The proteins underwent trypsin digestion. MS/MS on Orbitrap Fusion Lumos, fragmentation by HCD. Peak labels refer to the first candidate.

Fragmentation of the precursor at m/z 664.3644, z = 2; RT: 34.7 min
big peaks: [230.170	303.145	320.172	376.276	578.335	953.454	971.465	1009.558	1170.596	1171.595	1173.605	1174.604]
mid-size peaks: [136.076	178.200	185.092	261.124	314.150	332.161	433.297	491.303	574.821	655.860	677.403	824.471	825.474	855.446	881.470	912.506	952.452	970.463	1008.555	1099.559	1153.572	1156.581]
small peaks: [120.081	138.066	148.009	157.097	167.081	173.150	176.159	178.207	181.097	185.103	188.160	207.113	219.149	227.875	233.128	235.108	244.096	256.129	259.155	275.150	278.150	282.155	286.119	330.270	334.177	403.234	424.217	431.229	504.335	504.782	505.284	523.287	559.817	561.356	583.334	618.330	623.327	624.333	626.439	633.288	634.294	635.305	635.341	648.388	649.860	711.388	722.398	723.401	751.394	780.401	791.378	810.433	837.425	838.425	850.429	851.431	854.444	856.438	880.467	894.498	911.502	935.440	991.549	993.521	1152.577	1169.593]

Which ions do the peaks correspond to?
120.081  imm. F
136.076  imm. Y
230.170  cleaved tag
303.145  b2-NH3
314.150  PSF-H2O internal
320.172  b2
332.161  PSF internal
334.177  SFV internal
376.276  y1
431.229  PSFV internal
491.303  y2
504.782  y7++
578.335  y3
633.288  PSFVSD internal
634.294  b5-NH3
677.403  y4
824.471  y5
837.425  b7
911.502  y6
952.452  b8
1008.555  y7

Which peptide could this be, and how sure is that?
YRPSFVSDK(tmt) - very strong, 99%

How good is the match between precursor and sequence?
Expected m/z 664.3640; deviation +0.6 ppm.

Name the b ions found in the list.
b2, b7 and b8.